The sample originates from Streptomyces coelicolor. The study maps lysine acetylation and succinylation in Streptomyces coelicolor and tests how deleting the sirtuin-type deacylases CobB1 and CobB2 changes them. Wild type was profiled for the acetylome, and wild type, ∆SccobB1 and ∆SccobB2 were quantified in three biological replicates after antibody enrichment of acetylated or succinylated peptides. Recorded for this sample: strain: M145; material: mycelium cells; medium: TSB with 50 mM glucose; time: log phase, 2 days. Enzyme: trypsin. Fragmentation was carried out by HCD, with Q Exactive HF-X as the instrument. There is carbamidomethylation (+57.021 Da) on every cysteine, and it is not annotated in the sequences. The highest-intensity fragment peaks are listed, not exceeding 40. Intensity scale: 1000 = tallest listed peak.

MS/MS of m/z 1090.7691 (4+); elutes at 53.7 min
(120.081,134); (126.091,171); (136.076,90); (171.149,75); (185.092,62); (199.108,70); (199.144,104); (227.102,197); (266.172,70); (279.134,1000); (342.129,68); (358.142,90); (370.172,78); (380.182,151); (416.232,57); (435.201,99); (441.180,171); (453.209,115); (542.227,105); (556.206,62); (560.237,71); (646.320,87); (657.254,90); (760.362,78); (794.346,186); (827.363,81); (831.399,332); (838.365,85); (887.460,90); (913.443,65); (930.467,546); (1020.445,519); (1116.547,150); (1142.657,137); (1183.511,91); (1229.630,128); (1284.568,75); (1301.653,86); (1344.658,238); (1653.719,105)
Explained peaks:
- 120.081: imm(F)
- 126.091: imm(K(ac)-NH3)
- 136.076: imm(Y)
- 171.149: a2
- 199.144: b2
- 370.172: int PSGGA
- 435.201: y3
- 794.346: y6
- 827.363: y15²⁺
- 1020.445: y8
- 1183.511: y9
- 1653.719: y15
ID: VVLGGEGLSAFAADTCTDHYVK[Acetyl]LLFPSGGATYPEPFDMER
Assignment confidence: toss-up, 60%
Other candidates: other [toss-up, 40%]